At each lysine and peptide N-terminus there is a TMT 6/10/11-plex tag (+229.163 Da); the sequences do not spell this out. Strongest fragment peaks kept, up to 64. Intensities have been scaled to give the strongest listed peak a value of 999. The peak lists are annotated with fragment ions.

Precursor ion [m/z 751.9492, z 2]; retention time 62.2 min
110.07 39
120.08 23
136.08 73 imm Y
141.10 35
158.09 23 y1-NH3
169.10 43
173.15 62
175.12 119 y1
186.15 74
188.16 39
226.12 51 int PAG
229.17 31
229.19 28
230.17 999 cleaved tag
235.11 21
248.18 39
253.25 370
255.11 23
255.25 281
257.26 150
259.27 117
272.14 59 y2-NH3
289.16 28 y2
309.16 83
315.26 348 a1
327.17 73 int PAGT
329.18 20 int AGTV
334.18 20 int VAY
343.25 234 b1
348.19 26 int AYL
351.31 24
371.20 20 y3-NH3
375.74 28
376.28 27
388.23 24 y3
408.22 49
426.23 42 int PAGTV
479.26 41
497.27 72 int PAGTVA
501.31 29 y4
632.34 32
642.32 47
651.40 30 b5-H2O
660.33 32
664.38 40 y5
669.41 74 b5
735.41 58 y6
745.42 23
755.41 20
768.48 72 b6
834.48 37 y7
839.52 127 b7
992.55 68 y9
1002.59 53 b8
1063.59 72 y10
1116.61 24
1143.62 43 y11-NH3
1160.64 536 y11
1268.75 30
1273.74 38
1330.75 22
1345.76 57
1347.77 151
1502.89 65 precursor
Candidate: LPAGTVAYLVNR
Match probability: 75%
Measured neutral mass: 1501.884 Da

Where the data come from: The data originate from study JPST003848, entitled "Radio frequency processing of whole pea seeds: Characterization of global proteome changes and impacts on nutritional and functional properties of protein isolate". Organism of origin: Lathyrus oleraceus subsp. oleraceus. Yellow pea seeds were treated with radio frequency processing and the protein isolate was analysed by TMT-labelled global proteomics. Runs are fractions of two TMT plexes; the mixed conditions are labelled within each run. The protease here was trypsin. The mass spectrometer used for acquisition was Q Exactive.